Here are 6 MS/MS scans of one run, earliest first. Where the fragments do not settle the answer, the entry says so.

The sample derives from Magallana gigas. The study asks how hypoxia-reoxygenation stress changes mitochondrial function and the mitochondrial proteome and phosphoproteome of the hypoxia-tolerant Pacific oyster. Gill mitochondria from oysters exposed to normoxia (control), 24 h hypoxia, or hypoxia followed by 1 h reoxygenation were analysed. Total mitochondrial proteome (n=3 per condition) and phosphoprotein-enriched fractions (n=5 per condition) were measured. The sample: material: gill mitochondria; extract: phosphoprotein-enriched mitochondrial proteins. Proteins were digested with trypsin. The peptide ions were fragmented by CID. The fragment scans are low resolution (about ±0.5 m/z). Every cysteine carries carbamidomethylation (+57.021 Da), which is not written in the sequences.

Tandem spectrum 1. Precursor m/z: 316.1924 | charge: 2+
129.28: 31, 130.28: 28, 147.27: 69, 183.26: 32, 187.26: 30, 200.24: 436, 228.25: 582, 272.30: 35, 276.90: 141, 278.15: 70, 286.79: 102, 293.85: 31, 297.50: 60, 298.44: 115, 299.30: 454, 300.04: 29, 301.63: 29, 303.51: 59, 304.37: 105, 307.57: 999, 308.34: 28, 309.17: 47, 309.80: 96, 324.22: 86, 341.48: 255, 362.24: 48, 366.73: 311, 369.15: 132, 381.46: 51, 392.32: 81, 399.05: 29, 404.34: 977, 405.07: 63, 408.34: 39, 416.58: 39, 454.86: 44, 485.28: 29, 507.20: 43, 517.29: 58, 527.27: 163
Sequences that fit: none found

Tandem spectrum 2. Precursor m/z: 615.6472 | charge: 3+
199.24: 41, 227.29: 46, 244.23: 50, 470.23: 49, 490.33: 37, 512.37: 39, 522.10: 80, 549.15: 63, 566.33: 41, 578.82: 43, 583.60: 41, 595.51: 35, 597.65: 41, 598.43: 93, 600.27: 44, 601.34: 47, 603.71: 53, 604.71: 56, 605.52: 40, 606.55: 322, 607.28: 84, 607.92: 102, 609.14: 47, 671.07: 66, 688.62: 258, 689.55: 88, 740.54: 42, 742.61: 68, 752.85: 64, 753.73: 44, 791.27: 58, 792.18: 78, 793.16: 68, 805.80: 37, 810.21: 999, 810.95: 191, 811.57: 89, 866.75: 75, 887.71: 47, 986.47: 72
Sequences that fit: none found

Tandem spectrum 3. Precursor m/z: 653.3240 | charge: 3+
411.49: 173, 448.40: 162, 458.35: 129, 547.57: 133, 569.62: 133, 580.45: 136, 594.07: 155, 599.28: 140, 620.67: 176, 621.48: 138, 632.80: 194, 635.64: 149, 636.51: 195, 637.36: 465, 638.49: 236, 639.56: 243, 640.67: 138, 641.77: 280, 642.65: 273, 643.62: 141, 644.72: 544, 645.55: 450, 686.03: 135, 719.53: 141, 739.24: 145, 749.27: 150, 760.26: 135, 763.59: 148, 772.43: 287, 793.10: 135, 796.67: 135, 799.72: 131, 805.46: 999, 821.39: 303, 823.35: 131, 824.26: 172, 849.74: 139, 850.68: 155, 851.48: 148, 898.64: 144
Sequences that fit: no peptide assigned

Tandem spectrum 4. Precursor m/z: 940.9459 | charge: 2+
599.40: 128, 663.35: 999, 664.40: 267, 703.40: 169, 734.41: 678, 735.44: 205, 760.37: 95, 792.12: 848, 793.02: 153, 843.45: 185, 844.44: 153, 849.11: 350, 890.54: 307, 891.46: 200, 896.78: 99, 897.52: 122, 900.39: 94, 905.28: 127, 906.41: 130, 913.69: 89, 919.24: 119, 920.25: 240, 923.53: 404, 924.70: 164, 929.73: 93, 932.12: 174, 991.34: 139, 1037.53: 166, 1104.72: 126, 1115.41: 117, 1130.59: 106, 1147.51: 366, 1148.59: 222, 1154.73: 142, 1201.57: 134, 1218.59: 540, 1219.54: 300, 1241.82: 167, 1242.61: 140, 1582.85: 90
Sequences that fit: unknown

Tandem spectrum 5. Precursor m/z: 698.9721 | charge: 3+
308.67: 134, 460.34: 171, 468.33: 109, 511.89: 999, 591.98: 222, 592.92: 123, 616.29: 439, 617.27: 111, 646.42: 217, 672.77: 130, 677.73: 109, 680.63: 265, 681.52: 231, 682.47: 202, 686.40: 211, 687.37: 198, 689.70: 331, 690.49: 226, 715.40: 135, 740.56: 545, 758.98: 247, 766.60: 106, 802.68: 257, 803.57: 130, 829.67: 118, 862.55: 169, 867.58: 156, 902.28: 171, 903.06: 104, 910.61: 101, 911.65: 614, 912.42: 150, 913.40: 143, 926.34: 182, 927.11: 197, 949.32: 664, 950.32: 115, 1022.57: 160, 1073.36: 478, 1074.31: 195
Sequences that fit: unassigned

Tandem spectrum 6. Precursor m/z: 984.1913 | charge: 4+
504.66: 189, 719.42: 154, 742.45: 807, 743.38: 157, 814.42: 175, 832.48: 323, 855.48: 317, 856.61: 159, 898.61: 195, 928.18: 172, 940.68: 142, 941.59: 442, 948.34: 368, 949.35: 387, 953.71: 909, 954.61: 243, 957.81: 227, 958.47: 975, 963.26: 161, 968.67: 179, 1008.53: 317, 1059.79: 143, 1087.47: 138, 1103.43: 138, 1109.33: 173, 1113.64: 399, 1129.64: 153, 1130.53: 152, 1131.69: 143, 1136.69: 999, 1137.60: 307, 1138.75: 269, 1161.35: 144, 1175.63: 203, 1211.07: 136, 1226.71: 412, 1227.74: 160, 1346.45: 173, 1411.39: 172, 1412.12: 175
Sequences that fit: not identified